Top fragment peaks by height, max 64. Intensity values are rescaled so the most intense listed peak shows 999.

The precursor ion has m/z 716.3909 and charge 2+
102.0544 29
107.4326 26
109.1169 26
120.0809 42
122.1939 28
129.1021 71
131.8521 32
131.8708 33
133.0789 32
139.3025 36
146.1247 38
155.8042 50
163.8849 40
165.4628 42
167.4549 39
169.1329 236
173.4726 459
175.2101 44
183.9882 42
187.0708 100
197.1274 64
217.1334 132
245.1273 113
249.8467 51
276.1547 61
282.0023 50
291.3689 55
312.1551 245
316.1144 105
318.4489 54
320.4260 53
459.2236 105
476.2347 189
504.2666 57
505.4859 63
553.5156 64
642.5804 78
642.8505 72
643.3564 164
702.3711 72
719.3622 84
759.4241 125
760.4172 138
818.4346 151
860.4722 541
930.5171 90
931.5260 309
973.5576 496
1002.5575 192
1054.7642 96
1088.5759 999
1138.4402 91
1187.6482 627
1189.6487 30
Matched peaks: 276.15 [y2] | 476.23 [y4] | 759.42 [y7] | 860.47 [y8] | 973.56 [y9] | 1088.58 [y10] | 1187.65 [y11] | 642.85 [y12^2] | 245.13 [b2] | 459.22 [b4] | 129.10 [y1-H2O] | 217.13 [a2] | 169.13 [internal-PV-CO] | 197.13 [internal-PV] | 312.16 [internal-PVD] | 102.05 [imm E] | 120.08 [imm F]
Possible peptides:
  FPVDLTGLIAEEK (prob. 99%)
Calculated mass: 1430.7657 Da; Bond coverage: 8 of 12; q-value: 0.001; Protein: Alanine--tRNA ligase, cytoplasmic (AARS1, P49588); Protein positions: 420-432; Neutral mass: 1430.767 Da

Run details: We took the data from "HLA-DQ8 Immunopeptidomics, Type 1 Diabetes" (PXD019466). The sample material stems from Homo sapiens. Cells lysed, HLA-DQ purified with anti-DQ antibody (SPV-L3), peptides eluted with acetic acid, RP-HPLC fractionated, concatenated fractions analysed by nanoLC on Orbitrap Fusion, data-dependent acquisition. Protease digestion: not performed. For these measurements the instrument was Orbitrap Fusion.